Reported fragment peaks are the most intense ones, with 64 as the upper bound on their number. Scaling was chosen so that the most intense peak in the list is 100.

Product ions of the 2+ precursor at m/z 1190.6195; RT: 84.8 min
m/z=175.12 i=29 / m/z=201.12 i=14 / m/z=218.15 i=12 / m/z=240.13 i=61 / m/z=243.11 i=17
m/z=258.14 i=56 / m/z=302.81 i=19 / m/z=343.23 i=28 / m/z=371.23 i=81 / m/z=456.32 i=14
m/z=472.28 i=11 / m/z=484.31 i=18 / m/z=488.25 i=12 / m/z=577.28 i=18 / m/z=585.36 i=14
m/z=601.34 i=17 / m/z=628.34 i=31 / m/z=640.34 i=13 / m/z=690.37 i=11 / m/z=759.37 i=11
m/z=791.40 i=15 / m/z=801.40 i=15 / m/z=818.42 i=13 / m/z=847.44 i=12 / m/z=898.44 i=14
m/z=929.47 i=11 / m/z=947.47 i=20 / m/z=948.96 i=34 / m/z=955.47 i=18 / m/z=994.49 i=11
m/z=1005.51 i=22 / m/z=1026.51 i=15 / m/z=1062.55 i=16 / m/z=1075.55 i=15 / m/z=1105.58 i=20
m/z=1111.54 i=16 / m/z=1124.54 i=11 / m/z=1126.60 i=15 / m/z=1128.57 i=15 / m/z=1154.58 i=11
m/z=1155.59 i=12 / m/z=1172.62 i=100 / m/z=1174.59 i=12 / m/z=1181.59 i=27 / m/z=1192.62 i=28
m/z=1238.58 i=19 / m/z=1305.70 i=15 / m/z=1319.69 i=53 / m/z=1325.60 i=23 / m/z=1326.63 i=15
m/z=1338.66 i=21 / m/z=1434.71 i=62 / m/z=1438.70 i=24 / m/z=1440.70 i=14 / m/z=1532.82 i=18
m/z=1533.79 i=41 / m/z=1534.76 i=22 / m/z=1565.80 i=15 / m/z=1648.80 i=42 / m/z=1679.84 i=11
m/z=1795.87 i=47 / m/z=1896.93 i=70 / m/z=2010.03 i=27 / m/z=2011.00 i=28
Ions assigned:
mz,ion
218.15,y2+ +AK
577.28,y5+ +TEE
690.37,y6+ +L
818.42,y7+ +Q
947.47,y8+ +E
1075.55,y9+ +K
1172.62,y10+ +P
1319.69,y11+ +F
1434.71,y12+ +D
1533.79,y13+ +V
1648.80,y14+ +D
1795.87,y15+ +F
898.44,y15++
1896.93,y16+ +T
948.96,y16++
2010.03,y17+ +I
1005.51,y17++
258.14,b3+ +GSL
371.23,b4+ +I
484.31,b5+ +I
585.36,b6+ +T
847.44,b8+ +FD
201.12,y2-NH3+
801.40,y7-NH3+
929.47,y8-H2O+
1155.59,y10-NH3+
240.13,b3-H2O+
343.23,a4+
456.32,a5+
1181.59,p-H2O++
488.25,internal DFPK
Plausible peptides:
* GSLIITFDVDFPKEQLTEEAK (prob. 99%)
Chemical formula: C108H170N24O36
Monoisotopic mass: 2379.2210 Da
Precursor error: +1.5 ppm
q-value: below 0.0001
Protein match: DnaJ homolog subfamily B member 11 (Dnajb11, Q99KV1)
Protein's organism: Mus musculus
Order not fixed by the main ion series: G1-L3, T17-E19, A20-K21

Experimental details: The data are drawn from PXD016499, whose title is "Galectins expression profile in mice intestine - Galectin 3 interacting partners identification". Biological source: Mus musculus. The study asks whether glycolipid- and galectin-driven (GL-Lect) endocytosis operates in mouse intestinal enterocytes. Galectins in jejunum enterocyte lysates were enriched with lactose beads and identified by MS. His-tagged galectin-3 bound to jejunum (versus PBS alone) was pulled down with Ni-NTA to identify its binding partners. Conditions of this sample: strain: C57BL/6; material: jejunum enterocytes. Digestion enzyme: trypsin. Fragmentation by HCD.